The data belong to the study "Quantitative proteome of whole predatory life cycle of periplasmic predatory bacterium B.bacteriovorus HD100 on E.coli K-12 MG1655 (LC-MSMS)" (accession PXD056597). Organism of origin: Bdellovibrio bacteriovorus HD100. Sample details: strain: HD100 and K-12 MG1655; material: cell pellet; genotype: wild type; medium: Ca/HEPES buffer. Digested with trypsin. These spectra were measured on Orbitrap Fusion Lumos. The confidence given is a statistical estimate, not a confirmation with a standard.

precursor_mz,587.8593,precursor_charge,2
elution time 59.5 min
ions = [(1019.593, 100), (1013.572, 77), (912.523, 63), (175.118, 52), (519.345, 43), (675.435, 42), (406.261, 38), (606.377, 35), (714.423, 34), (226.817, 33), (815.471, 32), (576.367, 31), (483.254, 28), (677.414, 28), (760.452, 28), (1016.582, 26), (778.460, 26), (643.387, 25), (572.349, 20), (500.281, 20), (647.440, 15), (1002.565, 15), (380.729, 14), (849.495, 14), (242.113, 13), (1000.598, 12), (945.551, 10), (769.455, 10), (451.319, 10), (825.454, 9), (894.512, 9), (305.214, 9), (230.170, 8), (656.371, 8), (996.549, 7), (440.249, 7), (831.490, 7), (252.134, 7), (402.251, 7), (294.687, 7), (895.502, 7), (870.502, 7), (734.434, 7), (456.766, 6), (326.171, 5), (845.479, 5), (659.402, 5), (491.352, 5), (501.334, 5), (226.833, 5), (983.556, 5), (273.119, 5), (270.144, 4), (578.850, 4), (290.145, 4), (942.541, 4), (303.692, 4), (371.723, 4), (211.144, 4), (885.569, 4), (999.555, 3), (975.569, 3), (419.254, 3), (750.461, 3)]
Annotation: y1 175.12 | y2 290.15 | y4 500.28 | y6 656.37 | y7 769.46 | b1 406.26 | b2 519.35 | b3 576.37 | b4 675.44 | b6 885.57 | b7 1000.60 | y2-NH3 273.12 | y4-NH3 483.25 | b2-H2O 501.33 | a2 491.35 | a4 647.44 | parent-H2O++ 578.85 | int. PLD 326.17 | tag ion 305.21
Proposed sequence: [TMTpro]-TLGVPLDR
Match confidence: near certain, 99%
PTMs: a TMTpro tag on the N-terminus
Chemical formula: C46[13C]7H92N12[15N]2O15
Calculated monoisotopic mass: 1173.7042 Da
Matched intensity: 31%
Backbone bonds with an ion: 6 of 7
Protein match: NADH:ubiquinone reductase (non-electrogenic) (ndh, Q6MQX0)
Residues: 274-281
Order not shown by the fragments: P5-L6
Probable co-eluting peptide: [TMTpro]-TISATAPTAAGQVLR (3+), giving y5 572.35 | b3 606.38 | y6 643.39 | b4 677.41 | y7 714.42 | b5 778.46 | y8 815.47 | b6 849.50 | y9 912.52 | y10 983.56